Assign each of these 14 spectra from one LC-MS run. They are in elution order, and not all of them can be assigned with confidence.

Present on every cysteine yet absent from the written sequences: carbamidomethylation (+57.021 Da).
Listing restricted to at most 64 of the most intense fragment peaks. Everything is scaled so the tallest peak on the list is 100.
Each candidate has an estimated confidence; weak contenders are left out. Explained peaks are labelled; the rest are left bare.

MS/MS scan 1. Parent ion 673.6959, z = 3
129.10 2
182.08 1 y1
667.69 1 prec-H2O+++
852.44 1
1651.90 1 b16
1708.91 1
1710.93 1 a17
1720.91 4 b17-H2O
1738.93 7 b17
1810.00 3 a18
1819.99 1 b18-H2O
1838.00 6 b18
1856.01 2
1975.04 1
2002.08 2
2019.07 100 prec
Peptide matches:
1. SVRTPSQRVRPASSAASVY (confidence 0.60)
2. anything else (confidence 0.40)

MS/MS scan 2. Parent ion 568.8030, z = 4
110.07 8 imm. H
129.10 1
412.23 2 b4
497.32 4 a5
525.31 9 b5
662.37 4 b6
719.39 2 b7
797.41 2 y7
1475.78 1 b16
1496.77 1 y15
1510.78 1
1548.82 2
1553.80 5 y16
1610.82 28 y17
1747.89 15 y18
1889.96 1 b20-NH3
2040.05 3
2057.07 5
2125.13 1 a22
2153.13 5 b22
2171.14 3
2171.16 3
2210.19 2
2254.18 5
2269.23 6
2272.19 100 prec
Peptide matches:
1. RAPSIHGGSGGRGVSVSSTRFVT (confidence 0.90)
Precursor error: -0.1 ppm

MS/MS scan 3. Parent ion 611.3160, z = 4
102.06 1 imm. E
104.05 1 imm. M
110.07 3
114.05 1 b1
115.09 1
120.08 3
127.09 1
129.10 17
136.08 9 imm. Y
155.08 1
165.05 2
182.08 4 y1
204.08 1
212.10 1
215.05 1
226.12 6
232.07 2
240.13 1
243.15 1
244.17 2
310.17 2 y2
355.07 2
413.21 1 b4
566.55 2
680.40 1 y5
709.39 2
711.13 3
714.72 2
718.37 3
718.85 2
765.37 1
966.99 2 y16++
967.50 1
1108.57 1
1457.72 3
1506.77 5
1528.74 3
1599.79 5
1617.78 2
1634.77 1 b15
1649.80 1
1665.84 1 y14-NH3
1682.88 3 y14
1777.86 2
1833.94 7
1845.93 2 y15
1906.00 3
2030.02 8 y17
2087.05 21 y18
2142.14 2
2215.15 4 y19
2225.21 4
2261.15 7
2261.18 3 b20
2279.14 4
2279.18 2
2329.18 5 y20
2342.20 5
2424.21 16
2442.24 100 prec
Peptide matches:
1. (ac)-ANKGPSYGMSREVQSKIEKKY (confidence 0.99)
Precursor error: -1.0 ppm

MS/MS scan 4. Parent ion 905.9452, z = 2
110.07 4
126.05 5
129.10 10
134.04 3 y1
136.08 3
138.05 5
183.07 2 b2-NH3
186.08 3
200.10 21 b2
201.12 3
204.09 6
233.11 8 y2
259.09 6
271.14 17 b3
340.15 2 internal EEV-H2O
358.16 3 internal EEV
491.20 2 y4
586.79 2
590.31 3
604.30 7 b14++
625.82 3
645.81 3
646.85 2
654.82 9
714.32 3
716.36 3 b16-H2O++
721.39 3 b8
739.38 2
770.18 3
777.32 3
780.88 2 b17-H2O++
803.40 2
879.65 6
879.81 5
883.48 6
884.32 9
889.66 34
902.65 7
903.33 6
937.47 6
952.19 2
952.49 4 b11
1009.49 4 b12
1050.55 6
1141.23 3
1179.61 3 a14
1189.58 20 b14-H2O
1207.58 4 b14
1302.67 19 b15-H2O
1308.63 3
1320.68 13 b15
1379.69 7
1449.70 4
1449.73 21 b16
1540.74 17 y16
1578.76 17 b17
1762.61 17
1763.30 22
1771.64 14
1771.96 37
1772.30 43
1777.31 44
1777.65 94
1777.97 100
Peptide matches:
1. AQAPPKGASGSGPTIEEVD (confidence 0.99)
Precursor error: +0.8 ppm

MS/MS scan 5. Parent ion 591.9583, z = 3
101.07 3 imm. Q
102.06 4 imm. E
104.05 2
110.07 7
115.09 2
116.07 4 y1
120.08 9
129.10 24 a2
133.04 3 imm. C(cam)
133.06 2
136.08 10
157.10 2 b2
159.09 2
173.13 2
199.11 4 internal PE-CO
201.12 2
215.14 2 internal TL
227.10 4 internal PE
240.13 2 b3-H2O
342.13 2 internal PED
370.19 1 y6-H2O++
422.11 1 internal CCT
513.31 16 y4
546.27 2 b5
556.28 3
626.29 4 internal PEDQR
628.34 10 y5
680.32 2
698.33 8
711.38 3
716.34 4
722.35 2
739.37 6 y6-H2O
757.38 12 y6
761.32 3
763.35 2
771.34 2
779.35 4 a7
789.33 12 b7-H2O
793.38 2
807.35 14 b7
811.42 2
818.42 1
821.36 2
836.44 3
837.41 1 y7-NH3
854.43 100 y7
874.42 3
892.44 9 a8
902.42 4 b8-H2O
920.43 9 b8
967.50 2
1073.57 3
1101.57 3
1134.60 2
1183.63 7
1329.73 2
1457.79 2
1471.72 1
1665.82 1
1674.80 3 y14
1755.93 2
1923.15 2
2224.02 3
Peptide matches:
1. VGTKCCTLPEDQRLP (confidence 0.99)
Precursor error: -1.1 ppm

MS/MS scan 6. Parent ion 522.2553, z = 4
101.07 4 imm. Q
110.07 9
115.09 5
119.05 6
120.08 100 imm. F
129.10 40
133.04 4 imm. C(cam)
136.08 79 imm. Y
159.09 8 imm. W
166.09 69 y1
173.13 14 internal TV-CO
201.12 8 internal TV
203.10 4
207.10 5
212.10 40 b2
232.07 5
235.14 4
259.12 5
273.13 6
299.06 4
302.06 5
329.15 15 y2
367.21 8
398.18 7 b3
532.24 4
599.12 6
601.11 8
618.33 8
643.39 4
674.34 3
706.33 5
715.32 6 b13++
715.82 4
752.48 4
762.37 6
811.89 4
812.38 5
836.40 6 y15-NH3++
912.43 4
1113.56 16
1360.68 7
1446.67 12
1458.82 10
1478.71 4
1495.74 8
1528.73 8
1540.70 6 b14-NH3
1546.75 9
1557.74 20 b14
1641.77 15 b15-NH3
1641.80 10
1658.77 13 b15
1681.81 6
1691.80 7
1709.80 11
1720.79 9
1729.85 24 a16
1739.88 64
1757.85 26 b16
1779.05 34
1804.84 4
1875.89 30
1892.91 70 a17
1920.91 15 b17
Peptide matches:
1. PNWGGGKKCGVCQKTVYF (confidence 0.90)
Precursor error: -0.2 ppm

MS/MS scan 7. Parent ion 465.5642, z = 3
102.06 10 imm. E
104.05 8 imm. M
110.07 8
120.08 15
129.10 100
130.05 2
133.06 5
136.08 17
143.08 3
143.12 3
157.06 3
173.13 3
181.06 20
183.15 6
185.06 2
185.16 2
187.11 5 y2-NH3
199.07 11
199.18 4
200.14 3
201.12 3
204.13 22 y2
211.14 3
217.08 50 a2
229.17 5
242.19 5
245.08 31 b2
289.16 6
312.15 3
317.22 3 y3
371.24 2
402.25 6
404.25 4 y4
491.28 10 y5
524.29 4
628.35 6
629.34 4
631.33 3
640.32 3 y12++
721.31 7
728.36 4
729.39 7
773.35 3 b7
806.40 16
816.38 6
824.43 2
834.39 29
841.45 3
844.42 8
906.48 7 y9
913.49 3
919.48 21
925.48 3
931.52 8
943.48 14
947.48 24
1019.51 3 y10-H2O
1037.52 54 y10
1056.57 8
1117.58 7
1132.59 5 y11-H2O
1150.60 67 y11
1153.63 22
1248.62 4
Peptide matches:
1. DEIMRAGMSSLKG (confidence 0.99)
Precursor error: +1.0 ppm

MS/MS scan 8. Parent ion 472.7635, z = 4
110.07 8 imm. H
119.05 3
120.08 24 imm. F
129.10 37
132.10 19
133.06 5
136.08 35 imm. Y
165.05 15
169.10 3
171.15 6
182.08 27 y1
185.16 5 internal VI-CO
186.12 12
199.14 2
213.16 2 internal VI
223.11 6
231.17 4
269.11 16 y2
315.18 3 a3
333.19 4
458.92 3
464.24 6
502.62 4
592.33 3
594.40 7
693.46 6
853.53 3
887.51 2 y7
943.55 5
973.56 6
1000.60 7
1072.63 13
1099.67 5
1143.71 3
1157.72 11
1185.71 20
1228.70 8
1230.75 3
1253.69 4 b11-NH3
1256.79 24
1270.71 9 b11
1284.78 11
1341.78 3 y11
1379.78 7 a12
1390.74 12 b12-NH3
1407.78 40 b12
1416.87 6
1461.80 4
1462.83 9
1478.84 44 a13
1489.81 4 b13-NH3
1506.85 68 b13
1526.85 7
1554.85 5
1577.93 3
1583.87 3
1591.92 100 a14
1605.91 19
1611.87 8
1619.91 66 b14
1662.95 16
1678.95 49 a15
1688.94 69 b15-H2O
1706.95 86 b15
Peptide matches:
1. GREFGNLARIRHVISY (confidence 0.90)
Precursor error: +1.1 ppm

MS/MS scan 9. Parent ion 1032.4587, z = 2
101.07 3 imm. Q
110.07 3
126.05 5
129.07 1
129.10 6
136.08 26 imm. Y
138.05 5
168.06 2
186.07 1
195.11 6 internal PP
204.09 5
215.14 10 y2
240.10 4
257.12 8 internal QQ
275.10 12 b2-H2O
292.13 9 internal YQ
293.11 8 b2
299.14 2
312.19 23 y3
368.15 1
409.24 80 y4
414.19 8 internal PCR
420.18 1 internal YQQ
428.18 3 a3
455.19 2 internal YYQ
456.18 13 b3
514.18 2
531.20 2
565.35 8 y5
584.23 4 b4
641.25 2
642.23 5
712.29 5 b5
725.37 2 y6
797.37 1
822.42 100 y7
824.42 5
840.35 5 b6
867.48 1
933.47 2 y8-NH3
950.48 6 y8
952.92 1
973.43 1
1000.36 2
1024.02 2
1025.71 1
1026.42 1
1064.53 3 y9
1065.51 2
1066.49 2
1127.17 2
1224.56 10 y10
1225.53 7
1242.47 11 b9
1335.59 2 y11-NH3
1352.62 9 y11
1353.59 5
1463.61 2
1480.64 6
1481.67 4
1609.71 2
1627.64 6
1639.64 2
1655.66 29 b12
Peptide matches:
1. (ac)-SYYQQQCNQPCRPPPV (confidence 0.99)
Precursor error: +1.9 ppm

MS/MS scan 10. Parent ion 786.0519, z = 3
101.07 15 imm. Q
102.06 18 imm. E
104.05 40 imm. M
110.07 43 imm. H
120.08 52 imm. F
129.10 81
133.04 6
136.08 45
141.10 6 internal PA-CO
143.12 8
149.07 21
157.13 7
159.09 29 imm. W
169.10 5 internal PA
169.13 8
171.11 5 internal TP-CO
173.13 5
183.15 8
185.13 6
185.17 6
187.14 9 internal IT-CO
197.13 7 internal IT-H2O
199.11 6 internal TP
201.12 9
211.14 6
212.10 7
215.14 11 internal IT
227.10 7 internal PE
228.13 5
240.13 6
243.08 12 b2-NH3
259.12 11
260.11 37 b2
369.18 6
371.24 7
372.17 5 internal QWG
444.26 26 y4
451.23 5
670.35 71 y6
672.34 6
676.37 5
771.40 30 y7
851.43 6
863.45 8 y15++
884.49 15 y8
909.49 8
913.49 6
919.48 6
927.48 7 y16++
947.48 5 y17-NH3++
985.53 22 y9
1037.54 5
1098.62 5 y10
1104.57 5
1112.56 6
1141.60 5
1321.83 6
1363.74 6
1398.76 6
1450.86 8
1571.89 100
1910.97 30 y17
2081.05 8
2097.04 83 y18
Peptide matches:
1. MQWGQFLDHDITLTPEPATR (confidence 0.99)
Precursor error: +0.9 ppm

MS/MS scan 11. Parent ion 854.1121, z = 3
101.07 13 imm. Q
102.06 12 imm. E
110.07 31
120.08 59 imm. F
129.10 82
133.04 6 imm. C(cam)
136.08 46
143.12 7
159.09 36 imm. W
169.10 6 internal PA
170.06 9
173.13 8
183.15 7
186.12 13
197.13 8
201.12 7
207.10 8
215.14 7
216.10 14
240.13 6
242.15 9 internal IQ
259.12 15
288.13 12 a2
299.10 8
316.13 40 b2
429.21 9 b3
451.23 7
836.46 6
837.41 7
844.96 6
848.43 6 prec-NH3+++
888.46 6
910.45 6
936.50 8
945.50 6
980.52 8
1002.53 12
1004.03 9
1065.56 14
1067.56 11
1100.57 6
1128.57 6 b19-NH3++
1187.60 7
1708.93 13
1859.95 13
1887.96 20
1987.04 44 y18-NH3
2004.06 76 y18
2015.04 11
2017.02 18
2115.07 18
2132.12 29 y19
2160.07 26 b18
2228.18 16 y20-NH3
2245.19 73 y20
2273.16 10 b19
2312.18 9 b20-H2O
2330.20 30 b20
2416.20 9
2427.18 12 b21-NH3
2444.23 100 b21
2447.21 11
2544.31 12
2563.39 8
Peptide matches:
1. WEIQPATFRCVLGRMSVQLGNV-(amid) (confidence 0.85)
2. anything else (confidence 0.15)
Precursor error: -2.3 ppm

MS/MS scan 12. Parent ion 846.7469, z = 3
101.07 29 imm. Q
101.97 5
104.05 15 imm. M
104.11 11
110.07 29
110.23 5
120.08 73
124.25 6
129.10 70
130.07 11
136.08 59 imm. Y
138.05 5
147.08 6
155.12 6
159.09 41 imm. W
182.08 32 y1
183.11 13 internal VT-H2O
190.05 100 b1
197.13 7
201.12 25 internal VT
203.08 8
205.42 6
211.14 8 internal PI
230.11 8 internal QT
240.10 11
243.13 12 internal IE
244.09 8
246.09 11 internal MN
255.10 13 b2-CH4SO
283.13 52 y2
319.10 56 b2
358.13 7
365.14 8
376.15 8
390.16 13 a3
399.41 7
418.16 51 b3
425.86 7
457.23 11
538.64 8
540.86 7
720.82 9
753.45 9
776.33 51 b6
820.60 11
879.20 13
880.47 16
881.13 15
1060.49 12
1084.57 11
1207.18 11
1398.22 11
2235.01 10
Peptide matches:
1. (ac)-M(ox)EVMNLIEQPIKVTEWQQTY (confidence 0.90)
Precursor error: +0.3 ppm

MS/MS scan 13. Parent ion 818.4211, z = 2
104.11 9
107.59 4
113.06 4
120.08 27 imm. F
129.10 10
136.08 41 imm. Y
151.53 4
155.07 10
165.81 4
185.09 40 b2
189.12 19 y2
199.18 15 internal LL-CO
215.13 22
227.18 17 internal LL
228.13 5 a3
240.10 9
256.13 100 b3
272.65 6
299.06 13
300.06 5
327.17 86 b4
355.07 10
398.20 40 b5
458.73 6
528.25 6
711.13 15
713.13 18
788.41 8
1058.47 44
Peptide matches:
1. (ac)-AAAAAEQQQFYLLLG (confidence 0.90)
Precursor error: -1.7 ppm

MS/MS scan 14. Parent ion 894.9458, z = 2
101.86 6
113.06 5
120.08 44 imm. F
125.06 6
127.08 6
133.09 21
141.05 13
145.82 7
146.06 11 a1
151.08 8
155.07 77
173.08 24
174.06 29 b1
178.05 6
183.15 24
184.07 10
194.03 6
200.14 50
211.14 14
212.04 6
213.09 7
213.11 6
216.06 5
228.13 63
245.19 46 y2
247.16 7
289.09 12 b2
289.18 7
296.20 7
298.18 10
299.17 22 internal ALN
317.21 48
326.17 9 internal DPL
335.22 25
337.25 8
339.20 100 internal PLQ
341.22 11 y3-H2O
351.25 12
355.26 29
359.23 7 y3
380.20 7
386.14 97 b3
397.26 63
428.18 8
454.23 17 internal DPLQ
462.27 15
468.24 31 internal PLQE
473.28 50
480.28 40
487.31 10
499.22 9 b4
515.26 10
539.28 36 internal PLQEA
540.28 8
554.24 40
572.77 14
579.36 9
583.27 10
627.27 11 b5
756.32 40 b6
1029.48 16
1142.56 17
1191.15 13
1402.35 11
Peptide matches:
1. (ac)-MDPLQEANGTFALNLL (confidence 0.99)
Precursor error: +0.4 ppm

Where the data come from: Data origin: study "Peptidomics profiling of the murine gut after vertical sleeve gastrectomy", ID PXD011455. Sample origin: Mus musculus. The study asks whether raised plasma GLP-1 and PYY after bariatric surgery come from changes in gut hormone production. Peptides were profiled in stomach, intestinal regions and pancreas of mice after vertical sleeve gastrectomy or sham surgery. Tissue homogenised in 6M guanidine HCl, proteins precipitated with 80% acetonitrile, HLB micro-elution SPE, reduction and alkylation; nano and normal flow LC-MS/MS on Ultimate 3000 with Q Exactive Plus, data-dependent acquisition, intact peptide search. Conditions of this sample: extract: 80% acetonitrile supernatant, HLB solid phase extraction, reduced and alkylated peptides. Peptides analyzed as is, no protease digest.